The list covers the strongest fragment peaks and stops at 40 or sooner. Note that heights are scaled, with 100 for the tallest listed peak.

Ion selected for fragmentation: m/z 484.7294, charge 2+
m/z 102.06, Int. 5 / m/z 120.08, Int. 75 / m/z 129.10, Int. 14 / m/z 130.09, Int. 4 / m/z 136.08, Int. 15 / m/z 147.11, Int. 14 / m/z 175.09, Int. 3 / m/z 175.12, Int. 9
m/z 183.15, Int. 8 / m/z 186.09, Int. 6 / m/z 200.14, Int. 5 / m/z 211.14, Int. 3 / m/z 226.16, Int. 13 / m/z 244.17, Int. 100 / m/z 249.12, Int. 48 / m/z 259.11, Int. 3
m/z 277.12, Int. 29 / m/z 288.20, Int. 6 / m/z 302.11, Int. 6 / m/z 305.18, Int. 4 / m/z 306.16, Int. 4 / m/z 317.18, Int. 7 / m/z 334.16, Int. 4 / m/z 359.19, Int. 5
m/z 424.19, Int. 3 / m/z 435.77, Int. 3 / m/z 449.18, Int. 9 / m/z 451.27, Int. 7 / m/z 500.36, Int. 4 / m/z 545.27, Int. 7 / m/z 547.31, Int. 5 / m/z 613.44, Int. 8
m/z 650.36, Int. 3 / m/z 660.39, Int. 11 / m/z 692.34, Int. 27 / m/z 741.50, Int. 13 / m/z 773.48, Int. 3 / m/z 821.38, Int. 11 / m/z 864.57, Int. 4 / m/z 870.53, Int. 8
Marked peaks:
102.06 E immonium
120.08 F immonium
129.10 y1-H2O
130.09 y1-NH3
147.11 y1
226.16 y2-H2O
244.17 y2
249.12 a2
259.11 b2-H2O
277.12 b2
302.11 int(WD)
306.16 int(FW-CO)
334.16 int(FW)
359.19 y3
424.19 b3
449.18 int(FWD)
545.27 y4
692.34 y5
821.38 y6
Proposed peptides: {"FEFWDPK": "confident"}
Modified residues: none
Theoretical neutral mass: 967.4440 Da
Precursor mass error: +0.3 ppm
Matched intensity: 74%
Bonds covered: 6 of 6
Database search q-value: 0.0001
Observed mass: 967.444 Da
Residues whose order the peaks leave open: none

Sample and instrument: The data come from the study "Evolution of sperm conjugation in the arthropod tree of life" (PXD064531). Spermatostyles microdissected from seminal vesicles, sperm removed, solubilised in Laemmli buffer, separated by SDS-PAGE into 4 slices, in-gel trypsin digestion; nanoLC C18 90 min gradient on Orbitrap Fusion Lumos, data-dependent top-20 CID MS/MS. The sample: organism: Cuerna striata; material: spermatostyles (pooled from several males); extract: SDS-PAGE gel slice, in-gel tryptic digest; fraction: gel slice 3. The protease used was trypsin. Instrument | Orbitrap Fusion Lumos.